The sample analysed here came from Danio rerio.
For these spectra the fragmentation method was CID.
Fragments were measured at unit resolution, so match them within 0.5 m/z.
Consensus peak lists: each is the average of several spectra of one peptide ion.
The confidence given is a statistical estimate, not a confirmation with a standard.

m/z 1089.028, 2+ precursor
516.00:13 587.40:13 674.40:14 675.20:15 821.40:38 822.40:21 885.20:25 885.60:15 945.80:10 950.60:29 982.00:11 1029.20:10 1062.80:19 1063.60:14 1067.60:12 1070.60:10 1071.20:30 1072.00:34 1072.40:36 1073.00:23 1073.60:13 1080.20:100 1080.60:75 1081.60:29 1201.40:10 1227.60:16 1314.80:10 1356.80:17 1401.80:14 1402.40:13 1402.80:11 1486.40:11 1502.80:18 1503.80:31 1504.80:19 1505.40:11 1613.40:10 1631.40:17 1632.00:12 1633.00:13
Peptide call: LTGHHETSNIHEFSAGVANR - 99%
Monoisotopic mass: 2176.0410 Da
Intensity explained: 50%
Order not fixed by the main ion series: L1-T2, G3-H4, N9-H11, A15-R20
Identified fragments:
* 1080.20 = precursor-H2O²⁺
* 821.40 = y8
* 1503.80 = b13
* 950.60 = y9
* 885.20 = y16²⁺
* 822.40 = y8 iso1
* 1504.80 = b13 iso1
* 1502.80 = y14
* 1356.80 = b12
* 1227.60 = b11
* 675.20 = b6
* 674.40 = y7
* 1401.80 = y13
* 1633.00 = y15 iso1
* 587.40 = y6
* 1632.00 = y15
* 982.00 = y18²⁺
* 1314.80 = y12
* 1070.60 = y10-NH3